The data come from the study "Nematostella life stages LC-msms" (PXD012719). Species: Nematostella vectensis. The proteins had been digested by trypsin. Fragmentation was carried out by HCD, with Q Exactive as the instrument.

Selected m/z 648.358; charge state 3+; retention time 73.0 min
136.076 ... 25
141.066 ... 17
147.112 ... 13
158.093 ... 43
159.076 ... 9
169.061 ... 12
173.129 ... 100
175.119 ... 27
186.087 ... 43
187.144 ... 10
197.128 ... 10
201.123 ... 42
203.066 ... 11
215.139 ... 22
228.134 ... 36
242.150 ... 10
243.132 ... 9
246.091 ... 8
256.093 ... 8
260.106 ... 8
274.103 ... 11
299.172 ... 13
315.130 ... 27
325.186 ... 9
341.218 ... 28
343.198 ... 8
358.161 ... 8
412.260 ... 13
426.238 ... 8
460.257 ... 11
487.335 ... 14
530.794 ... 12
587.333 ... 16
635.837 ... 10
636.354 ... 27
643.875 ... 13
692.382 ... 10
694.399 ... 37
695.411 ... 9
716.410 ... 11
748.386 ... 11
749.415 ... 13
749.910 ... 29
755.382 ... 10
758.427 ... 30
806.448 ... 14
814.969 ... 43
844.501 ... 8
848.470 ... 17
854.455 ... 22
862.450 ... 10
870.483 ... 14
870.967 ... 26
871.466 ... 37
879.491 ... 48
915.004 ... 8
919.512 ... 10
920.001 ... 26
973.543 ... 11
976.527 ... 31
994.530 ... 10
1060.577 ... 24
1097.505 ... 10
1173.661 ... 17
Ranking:
- GAQKPLC[Carbamidomethyl]VIGAGETTVTIK (prob. 0.75)
- GQAKPLC[Carbamidomethyl]VIGAGETTVTIK (prob. 0.15)
The peaks leave doubt about the order of one residue pair.
Observed mass: 1942.052 Da
Marked peaks under the best match: 147.11 -> y(1) | 460.26 -> y(9)++ | 755.38 -> b(7) | 848.47 -> y(8) | 854.46 -> b(8) | 919.51 -> y(9) | 976.53 -> y(10)